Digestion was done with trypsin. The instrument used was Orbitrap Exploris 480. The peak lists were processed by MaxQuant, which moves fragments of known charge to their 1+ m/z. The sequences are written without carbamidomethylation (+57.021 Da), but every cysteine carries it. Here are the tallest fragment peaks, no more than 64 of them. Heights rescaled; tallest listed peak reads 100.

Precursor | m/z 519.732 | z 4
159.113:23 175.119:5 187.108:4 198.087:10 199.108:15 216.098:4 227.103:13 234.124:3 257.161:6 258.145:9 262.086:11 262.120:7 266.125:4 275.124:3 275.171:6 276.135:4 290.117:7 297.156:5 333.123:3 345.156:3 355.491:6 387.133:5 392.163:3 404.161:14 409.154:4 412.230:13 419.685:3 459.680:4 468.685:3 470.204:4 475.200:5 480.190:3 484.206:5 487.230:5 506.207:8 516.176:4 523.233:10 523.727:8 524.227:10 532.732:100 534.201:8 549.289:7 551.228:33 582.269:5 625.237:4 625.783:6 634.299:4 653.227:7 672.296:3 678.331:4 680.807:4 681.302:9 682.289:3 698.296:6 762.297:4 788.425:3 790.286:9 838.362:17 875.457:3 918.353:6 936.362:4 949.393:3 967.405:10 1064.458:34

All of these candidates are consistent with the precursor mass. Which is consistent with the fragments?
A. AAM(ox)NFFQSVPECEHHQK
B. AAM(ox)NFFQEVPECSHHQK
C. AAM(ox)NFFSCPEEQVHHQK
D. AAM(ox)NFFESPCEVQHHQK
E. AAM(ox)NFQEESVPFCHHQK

It is A, AAM(ox)NFFQSVPECEHHQK. Looking at matched b and y ions, we get 17 for A, 10 for B, 8 for C, 8 for D and 7 for E.

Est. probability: 99%
What each peak is:
y8^2+: 532.732
y8: 1064.458
b5: 551.228
int SV-CO: 159.113
y6: 838.362
int PE-CO: 199.108
b4: 404.161
int PE: 227.103
y3: 412.230
int M(ox)N: 262.086
y7: 967.405
y8-H2O^2+ iso1: 524.227
a5: 523.233
int QS-H2O: 198.087
y11-NH3^2+: 681.302
y2-NH3: 258.145
b5-NH3: 534.201
y8-H2O^2+: 523.727
y4: 549.289
b3: 290.117
a3: 262.120
y2: 275.171
b6: 698.296
y8^3+: 355.491
y2-H2O: 257.161
y10^2+: 625.783
b5-CH4SO: 487.230
b4-NH3: 387.133
y7^2+: 484.206
y7-H2O^2+: 475.200
y9^2+: 582.269
int HQ: 266.125
int QS: 216.098
int FQ: 276.135
int PECE: 516.176
y5: 678.331
int SV: 187.108
b6-CH4SO: 634.299
int M(ox)NF: 409.154
y11-H2O^2+: 680.807
y6^2+: 419.685
int HH: 275.124
y7-H2O: 949.393
int AM(ox)N: 333.123
int AM(ox)NF: 480.190